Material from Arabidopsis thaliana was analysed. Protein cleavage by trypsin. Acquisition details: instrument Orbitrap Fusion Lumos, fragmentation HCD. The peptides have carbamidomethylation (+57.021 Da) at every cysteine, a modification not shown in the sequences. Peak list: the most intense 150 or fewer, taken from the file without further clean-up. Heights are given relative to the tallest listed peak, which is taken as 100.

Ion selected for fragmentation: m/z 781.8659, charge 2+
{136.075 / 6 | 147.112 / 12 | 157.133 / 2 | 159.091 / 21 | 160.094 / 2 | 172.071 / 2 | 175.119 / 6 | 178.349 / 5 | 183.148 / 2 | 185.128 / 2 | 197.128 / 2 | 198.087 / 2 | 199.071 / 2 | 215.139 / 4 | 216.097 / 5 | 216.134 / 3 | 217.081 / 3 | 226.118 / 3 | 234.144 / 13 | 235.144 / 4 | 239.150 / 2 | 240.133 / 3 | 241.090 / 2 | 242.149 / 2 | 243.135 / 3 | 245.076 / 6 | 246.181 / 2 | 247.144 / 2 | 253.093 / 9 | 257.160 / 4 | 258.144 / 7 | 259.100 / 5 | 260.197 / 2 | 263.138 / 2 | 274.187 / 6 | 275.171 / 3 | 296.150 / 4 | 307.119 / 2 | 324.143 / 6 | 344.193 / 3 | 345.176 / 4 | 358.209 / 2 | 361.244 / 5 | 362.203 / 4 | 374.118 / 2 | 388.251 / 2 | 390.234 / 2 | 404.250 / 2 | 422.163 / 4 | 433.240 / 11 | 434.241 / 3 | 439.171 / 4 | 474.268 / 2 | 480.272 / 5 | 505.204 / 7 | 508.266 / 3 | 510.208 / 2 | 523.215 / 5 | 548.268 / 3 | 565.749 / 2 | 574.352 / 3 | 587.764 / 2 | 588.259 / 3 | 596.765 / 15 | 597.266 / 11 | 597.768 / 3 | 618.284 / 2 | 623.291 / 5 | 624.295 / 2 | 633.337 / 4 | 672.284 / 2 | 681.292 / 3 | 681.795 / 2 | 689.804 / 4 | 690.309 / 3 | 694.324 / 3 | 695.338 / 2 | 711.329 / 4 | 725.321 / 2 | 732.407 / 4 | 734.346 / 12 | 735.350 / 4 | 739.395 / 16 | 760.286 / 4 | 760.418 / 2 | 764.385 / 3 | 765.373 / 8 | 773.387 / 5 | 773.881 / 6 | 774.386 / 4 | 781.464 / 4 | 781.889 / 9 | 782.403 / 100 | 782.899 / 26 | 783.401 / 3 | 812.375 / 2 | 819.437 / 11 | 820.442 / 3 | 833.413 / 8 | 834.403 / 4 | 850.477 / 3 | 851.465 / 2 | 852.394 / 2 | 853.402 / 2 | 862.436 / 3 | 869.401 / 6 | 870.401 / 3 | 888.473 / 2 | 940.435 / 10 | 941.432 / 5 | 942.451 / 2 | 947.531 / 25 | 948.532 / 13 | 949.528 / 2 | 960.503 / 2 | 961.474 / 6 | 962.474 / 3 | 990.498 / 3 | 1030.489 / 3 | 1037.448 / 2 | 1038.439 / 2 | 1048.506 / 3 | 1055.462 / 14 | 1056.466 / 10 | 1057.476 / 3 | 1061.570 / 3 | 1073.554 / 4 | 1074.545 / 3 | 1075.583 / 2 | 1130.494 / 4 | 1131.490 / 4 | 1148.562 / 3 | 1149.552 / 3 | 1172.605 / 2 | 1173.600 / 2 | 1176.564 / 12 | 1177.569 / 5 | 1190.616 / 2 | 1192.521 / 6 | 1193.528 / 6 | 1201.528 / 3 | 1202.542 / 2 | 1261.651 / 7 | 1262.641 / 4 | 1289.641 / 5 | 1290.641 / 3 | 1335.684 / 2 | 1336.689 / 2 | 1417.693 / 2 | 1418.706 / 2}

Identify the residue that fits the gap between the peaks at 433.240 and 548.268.
Measured gap 115.028 versus residue mass 115.027: a match to aspartate (D).

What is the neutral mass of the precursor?
Neutral mass = 2 × (m/z − 1.00728) = 1561.717 Da.

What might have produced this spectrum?
LAWHDAGTYDAQSK
Estimated confidence: very strong, 99%
Close rivals: none in contention

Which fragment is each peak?
147.112 → y1
234.144 → y2
362.203 → y3
433.240 → y4
548.268 → y5
711.329 → y6
812.375 → y7
869.401 → y8
940.435 → y9
1055.462 → y10
1192.521 → y11
596.765 → y11++
689.804 → y12++
725.321 → y13++
185.128 → b2
508.266 → b4
623.291 → b5
694.324 → b6
852.394 → b8
1130.494 → b10
565.749 → b10++
1201.528 → b11
216.134 → y2-H2O
344.193 → y3-H2O
345.176 → y3-NH3
1037.448 → y10-H2O
1038.439 → y10-NH3
587.764 → y11-H2O++
681.292 → y12-NH3++
157.133 → a2
480.272 → a4
439.171 → internal WHD
510.208 → internal AWHD
136.075 → imm Y
159.091 → imm W
160.094 → imm W isotope
434.241 → y4 isotope
597.266 → y11++ isotope
597.768 → y11++ 2nd isotope
624.295 → b5 isotope
681.795 → y12-NH3++ isotope
690.309 → y12++ isotope
853.402 → b8 isotope
870.401 → y8 isotope
941.432 → y9 isotope
1056.466 → y10 isotope
1057.476 → y10 2nd isotope
1131.490 → b10 isotope
1193.528 → y11 isotope
1202.542 → b11 isotope

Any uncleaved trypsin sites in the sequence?
None present.